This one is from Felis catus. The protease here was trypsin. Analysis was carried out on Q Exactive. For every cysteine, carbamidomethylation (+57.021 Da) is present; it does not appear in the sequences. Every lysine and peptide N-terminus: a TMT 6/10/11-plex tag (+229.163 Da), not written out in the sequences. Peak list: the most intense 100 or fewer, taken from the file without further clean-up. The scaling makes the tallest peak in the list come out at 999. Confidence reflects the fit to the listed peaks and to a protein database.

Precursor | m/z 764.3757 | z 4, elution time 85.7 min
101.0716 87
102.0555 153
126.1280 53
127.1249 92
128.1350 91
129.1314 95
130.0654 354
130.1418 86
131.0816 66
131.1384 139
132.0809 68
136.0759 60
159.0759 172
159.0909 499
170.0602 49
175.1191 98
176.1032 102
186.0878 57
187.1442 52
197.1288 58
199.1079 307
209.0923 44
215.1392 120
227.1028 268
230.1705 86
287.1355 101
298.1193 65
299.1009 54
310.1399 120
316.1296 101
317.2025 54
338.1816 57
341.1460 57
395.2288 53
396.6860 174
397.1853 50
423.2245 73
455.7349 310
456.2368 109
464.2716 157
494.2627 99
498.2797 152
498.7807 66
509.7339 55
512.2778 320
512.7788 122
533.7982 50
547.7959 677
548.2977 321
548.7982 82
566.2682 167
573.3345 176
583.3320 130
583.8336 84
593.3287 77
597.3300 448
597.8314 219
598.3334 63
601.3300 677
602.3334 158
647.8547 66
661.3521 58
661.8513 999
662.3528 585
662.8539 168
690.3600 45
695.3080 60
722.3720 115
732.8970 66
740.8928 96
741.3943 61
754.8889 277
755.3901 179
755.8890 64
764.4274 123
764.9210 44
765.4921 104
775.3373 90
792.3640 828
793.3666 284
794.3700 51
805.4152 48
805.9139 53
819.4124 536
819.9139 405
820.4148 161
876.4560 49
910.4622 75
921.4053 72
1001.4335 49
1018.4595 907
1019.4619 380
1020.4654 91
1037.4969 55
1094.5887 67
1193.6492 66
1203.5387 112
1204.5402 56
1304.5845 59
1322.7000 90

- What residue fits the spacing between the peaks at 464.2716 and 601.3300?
  The gap is 137.0584, which matches histidine (H), residue mass 137.0589.

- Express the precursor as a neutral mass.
  3053.474 Da [(m/z − 1.00728) × 4].

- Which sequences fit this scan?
  SFHPPDIAVEWEITGQPEPENNYR (99%)

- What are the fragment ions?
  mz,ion
175.1191,y1
338.1816,y2
566.2682,y4
695.3080,y5
792.3640,y6
396.6860,y6^2+
921.4053,y7
1018.4595,y8
509.7339,y8^2+
1203.5387,y10
1304.5845,y11
317.2025,b1
464.2716,b2
601.3300,b3
910.4622,b6
455.7349,b6^2+
512.2778,b7^2+
1094.5887,b8
547.7959,b8^2+
1193.6492,b9
597.3300,b9^2+
1322.7000,b10
661.8513,b10^2+
754.8889,b11^2+
819.4124,b12^2+
775.3373,y6-17
1001.4335,y8-17
573.3345,a3
131.0816,internal TG-28
159.0759,internal TG
186.0878,internal GQ
187.1442,internal IT-28
197.1288,internal IT-18
199.1079,internal PE-28
209.0923,internal PE-18
215.1392,internal IT
227.1028,internal PE
287.1355,internal TGQ
298.1193,internal EW-18
310.1399,internal PPD
316.1296,internal EW
341.1460,internal PEN
423.2245,internal PPDI
494.2627,internal PPDIA
593.3287,internal PPDIAV
101.0716,imm. Q
102.0555,imm. E
136.0759,imm. Y
159.0909,imm. W
230.1705,whole tag
126.1280,tag reporter
127.1249,tag reporter
128.1350,tag reporter
129.1314,tag reporter
130.1418,tag reporter
131.1384,tag reporter
397.1853,y6^2+ 13C
456.2368,b6^2+ 13C
512.7788,b7^2+ 13C
548.2977,b8^2+ 13C
548.7982,b8^2+ 13C2
597.8314,b9^2+ 13C
598.3334,b9^2+ 13C2
602.3334,b3 13C
662.3528,b10^2+ 13C
662.8539,b10^2+ 13C2
755.3901,b11^2+ 13C
755.8890,b11^2+ 13C2
793.3666,y6 13C
794.3700,y6 13C2
819.9139,b12^2+ 13C
820.4148,b12^2+ 13C2
1019.4619,y8 13C
1020.4654,y8 13C2
1204.5402,y10 13C

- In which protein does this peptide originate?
  IgG constant region (A0A291NHF4), residues 287 to 310 (not unique: other genes encoding it, 12).

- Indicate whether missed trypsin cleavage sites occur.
  It has none.

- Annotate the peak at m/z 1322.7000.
  That peak, m/z 1322.7000, is b10: the first 10 residues (SFHPPDIAVE), charge 1+.